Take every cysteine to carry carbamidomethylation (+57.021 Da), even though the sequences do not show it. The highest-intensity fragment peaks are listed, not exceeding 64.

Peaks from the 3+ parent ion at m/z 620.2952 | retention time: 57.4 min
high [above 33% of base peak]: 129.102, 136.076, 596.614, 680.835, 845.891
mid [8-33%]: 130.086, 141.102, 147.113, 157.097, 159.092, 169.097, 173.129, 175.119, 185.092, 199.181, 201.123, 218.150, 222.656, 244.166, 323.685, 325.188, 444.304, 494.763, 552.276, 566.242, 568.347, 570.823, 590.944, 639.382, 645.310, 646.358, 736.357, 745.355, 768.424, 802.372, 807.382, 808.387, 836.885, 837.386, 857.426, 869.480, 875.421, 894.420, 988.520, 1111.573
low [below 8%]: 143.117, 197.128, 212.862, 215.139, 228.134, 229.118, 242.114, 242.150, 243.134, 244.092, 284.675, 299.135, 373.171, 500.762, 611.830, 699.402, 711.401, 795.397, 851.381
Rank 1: APSNEAWDNLDSDIRR (prob. 99%)
Mods: none | Molecular formula: C77H119N25O29 | Theoretical neutral mass: 1857.8606 Da | Mass error: +1.7 ppm | Share of listed intensity explained: 58% | Source protein: Periostin (POSTN, Q15063) | Position in protein: 136-151 | Residues whose order the peaks leave open: N9-D11, S12-D13, I14-R15
Interpreted peaks:
ion	m/z
y1	175.119
y3	444.304
y3^2	222.656
y5	646.358
y5^2	323.685
y8	988.520
y8^2	494.763
y9^2	552.276
y10^2	645.310
y11^2	680.835
y12^2	745.355
y13^2	802.372
y14^2	845.891
y15^2	894.420
y15^3	596.614
b2	169.097
y12-18^2	736.357
y14-18^2	836.885
y14-17^2	837.386
a2	141.102
a3	228.134
PS-28 internal	157.097
PS internal	185.092
LD-28 internal	201.123
LD internal	229.118
NE internal	244.092
PSN internal	299.135
imm. W	159.092

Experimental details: The sample was prepared from Homo sapiens. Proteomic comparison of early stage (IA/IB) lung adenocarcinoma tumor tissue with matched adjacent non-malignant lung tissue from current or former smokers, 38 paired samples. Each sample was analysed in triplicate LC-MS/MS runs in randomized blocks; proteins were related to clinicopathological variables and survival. Conditions of this sample: material: lung tissue; clinical group: lung adenocarcinoma tumor; method: nanoLC-MS/MS, Q Exactive Plus, data-dependent, label-free. Fragmented by HCD.